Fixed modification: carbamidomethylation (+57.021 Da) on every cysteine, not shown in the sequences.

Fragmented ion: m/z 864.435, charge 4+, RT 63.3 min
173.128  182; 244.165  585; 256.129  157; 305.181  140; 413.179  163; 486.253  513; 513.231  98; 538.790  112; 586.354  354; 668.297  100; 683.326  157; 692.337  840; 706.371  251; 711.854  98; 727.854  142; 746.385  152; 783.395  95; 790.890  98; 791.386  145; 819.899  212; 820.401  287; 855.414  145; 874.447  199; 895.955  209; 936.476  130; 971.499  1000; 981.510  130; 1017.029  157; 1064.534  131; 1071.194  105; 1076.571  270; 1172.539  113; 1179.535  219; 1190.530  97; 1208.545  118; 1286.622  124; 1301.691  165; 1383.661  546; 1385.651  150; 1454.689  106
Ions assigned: no ion series assigned
Putative peptide: no confident match
Measured neutral mass: 3453.711 Da

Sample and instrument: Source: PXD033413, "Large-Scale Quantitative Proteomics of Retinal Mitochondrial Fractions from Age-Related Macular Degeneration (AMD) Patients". The sample comes from Homo sapiens. Recorded for this sample: material: retinal pigment epithelium, organelle-enriched fraction; clinical group: no AMD (Minnesota Grading System stage 1). Proteins were cut into peptides with trypsin. Instrument of acquisition: Orbitrap Fusion Lumos.